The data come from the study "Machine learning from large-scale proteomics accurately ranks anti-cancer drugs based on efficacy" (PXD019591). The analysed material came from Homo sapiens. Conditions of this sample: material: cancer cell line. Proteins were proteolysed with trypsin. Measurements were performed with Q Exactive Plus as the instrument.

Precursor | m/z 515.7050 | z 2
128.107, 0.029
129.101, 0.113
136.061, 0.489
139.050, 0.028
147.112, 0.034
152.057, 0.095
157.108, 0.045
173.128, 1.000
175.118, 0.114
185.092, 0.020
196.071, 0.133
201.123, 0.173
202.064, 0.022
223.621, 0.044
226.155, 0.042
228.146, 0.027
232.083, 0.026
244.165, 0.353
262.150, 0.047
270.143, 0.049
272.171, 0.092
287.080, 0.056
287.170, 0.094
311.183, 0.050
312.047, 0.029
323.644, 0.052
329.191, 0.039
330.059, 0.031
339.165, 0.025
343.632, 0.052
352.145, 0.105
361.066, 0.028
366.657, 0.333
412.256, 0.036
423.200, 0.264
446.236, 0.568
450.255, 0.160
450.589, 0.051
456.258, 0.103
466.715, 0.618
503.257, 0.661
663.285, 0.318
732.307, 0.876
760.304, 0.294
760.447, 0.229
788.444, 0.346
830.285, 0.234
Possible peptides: {"SIS(ph)C(cam)GPSSR": "near certain, 99%"}
Mods: phosphorylation on S3 and carbamidomethylation on C4 | Elemental formula: C36H64N13O18PS | Calculated monoisotopic mass: 1029.3951 Da | Error: +0.4 ppm | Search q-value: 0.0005 | Precursor neutral mass: 1029.395 Da | Order not shown by the fragments: S1-I2, P6-S7
What each peak is:
- 175.118: y1
- 262.150: y2
- 446.236: y4
- 223.621: y4++
- 503.257: y5
- 663.285: y6
- 830.285: y7
- 201.123: b2
- 157.108: y1-H2O
- 732.307: y7-H3PO4
- 366.657: y7-H3PO4++
- 423.200: y8-H3PO4++
- 270.143: b3-H3PO4
- 173.128: a2
- 466.715: p-H3PO4++
- 185.092: internal PS